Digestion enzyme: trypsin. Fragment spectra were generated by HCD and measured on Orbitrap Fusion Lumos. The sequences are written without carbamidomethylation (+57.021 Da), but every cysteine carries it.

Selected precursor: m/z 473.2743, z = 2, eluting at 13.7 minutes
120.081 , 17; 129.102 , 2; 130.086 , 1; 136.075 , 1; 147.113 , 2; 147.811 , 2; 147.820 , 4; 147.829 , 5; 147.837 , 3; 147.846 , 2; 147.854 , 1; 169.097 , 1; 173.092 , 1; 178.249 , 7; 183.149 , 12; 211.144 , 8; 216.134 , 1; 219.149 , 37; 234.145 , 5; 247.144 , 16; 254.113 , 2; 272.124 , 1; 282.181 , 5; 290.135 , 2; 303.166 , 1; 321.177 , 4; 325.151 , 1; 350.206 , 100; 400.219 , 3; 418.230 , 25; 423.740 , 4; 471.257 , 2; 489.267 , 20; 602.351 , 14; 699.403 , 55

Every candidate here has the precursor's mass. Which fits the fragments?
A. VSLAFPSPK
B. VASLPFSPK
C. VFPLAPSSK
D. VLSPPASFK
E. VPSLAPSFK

Option C: VFPLAPSSK.

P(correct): 99%
Assigned peaks:
350.21,y_7^2
699.40,y_7
219.15,a_2
418.23,y_4
489.27,y_5
120.08,imm(F)
247.14,b_2
602.35,y_6
183.15,int PL-28
211.14,int PL
234.15,y_2
282.18,int PLA
423.74,y_8^2
321.18,y_3
400.22,y_4-18
471.26,y_5-18
129.10,y_1-18
147.11,y_1
254.11,int PSS-18
303.17,y_3-18
216.13,y_2-18
130.09,y_1-17
169.10,int AP
272.12,int PSS